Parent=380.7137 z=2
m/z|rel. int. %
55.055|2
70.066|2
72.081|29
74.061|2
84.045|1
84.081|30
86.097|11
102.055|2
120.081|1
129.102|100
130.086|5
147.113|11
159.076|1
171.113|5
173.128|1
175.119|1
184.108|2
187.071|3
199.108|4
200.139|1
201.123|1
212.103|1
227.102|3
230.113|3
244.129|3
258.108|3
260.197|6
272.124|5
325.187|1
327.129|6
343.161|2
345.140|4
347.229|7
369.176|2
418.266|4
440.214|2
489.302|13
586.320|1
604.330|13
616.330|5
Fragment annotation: 147.11 y(1) +K | 260.20 y(2) +L | 347.23 y(3) +S | 418.27 y(4) +A | 489.30 y(5) +A | 604.33 y(6) +D | 272.12 b(2) +(cam)-VD | 343.16 b(3) +A | 130.09 y(1)-NH3 | 201.12 y(4)-NH3²⁺ | 586.32 y(6)-H2O | 129.10 a(1) | 244.13 a(2) | 159.08 internal AS | 187.07 internal DA | 212.10 internal AAS-H2O | 230.11 internal AAS | 258.11 internal DAA | 345.14 internal DAAS | 72.08 Imm-V | 84.08 Imm-K-NH3 | 86.10 Imm-L/I
Assignment: (cam)-VDAASLK [0.85]
Mods: carbamidomethylation on the N-terminus | Formula: C32H57N9O12 | Precursor mass error: +0.2 ppm | Matched intensity: 86% | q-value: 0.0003 | From protein: Decorin (DCN, P07585) | Taxon: Homo sapiens | Order not fixed by the main ion series: none

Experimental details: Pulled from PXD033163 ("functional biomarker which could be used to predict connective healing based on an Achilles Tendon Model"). Sample species: Homo sapiens. Tendon biopsies from patients with acute Achilles tendon rupture taken during surgical repair were profiled by label-free proteomics to find proteins prognostic of good versus poor 1-year patient-reported and functional outcome. The candidate eEF2 was then studied by gene silencing in fibroblasts. Recorded for this sample: material: Achilles tendon biopsy; clinical group: acute Achilles tendon rupture; method: C18 nanoLC, Q Exactive HF, data-dependent HCD. Digestion: trypsin. Frag. method: HCD.